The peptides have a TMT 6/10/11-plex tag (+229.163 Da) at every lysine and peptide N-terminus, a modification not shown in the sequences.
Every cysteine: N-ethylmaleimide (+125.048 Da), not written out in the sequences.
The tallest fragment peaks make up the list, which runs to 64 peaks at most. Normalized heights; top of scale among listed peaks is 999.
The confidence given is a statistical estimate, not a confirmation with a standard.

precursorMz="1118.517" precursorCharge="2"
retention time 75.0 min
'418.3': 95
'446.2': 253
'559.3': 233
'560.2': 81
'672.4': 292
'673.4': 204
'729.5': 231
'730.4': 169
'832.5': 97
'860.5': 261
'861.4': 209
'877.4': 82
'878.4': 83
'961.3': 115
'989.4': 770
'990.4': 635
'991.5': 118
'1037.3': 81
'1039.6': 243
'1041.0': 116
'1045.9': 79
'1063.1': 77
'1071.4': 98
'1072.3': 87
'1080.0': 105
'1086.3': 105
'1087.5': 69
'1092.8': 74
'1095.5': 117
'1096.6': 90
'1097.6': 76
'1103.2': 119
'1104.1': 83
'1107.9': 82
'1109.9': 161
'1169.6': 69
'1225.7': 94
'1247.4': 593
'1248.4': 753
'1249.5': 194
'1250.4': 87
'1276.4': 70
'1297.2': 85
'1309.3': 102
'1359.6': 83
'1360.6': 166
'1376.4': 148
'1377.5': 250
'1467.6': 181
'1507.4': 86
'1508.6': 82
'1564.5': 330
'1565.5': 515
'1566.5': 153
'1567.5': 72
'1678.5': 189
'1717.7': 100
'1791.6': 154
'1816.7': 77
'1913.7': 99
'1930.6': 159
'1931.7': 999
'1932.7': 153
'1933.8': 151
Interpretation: SELLGMEPSGECEVDMR (confidence 99%)
Chemical formula: C89[13C]4H151N22[15N]O34S3
Monoisotopic mass: 2235.0060 Da
Intensity explained: 30%
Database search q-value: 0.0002
From protein: Vesicle transport protein USE1 (Use1, Q9CQ56)
Location: 134-150
Neutral mass: 2235.019 Da
Matched peaks:
m/z 877.4: y6
m/z 1247.4: y10
m/z 1376.4: y11
m/z 1564.5: y13
m/z 446.2: b2
m/z 559.3: b3
m/z 672.4: b4
m/z 729.5: b5
m/z 860.5: b6
m/z 989.4: b7
m/z 1359.6: b11
m/z 418.3: a2
m/z 832.5: a6
m/z 560.2: b3 isotope

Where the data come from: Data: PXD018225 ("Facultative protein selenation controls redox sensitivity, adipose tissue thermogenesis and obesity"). Taxon: Mus musculus. The digest was prepared with trypsin. The spectra come from LTQ Orbitrap Velos, and fragmentation was by CID. The fragment scans are low resolution (about ±0.5 m/z).